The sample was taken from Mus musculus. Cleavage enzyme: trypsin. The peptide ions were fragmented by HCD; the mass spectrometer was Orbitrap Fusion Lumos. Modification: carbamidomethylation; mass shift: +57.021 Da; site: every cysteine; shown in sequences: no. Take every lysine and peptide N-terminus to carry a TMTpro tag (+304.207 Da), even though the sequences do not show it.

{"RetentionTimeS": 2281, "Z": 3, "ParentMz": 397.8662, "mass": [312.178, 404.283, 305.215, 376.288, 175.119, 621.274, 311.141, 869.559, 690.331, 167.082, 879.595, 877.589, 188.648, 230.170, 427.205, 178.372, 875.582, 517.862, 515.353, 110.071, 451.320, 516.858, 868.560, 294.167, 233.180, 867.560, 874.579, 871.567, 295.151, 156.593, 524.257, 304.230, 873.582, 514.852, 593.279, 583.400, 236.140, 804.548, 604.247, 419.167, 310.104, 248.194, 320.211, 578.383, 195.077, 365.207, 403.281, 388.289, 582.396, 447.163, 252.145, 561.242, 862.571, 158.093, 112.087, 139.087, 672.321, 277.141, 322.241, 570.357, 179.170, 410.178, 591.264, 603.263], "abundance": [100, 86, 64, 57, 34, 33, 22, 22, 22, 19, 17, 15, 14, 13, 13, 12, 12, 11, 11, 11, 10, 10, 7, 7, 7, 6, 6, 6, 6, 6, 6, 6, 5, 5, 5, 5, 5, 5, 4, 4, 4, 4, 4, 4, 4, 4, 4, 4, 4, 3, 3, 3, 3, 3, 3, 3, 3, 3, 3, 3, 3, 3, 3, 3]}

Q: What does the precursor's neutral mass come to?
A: First m/z − 1.00728, then × 3: 1190.577 Da.

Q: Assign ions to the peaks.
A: y1 175.12 | y2 312.18 | y2²⁺ 156.59 | y3 427.21 | y4 524.26 | b1 404.28 | y1-NH3 158.09 | y2-H2O 294.17 | y2-NH3 295.15 | y3-NH3 410.18 | y5-H3PO4 593.28 | y6-H3PO4 690.33 | b3-H3PO4 570.36 | a1 376.29 | precursor-H3PO4³⁺ 365.21 | imm H 110.07 | imm R-NH3 112.09 | cleaved tag 305.22

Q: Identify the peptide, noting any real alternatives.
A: VPS[Phospho]PDHR (prob. 0.99)

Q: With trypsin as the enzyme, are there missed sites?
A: None.

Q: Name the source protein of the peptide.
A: Pre-mRNA-splicing factor 38A (Prpf38a, Q4FK66), residues 207 to 213.

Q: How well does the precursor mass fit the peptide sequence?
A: Calculation gives m/z 397.8663, hence an error of -0.2 ppm.

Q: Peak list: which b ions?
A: b1.